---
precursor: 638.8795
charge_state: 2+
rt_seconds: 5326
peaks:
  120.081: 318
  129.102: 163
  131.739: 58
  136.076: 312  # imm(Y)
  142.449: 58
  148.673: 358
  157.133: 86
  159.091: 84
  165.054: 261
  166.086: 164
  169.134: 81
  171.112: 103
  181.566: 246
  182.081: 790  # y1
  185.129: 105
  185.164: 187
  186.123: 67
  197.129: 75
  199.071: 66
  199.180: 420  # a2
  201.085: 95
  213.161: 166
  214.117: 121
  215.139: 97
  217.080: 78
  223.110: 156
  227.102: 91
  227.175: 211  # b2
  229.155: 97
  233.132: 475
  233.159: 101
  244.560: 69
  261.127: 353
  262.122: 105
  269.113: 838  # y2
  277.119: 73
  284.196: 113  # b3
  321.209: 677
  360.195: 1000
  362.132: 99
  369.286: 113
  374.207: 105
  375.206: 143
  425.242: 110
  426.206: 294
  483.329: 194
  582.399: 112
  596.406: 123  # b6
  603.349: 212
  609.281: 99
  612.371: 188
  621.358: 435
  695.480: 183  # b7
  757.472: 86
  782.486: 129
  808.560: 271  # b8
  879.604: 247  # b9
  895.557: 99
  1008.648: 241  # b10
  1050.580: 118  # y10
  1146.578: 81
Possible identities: {"LLGIKAVLAESY": "99%"}
Precursor mass error: +0.5 ppm
Intensity explained: 31%
Backbone bonds with an ion: 8 of 11
From protein: Cytoplasmic aconitate hydratase (ACO1, P21399)
Position in protein: 789-800
Precursor neutral mass: 1275.744 Da
Order not shown by the fragments: I4-A6

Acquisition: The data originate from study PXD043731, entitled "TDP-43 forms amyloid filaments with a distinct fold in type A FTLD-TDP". Organism: Homo sapiens. Cleaved with chymotrypsin. The mass spectrometer used was Orbitrap Eclipse, with HCD as the fragmentation method.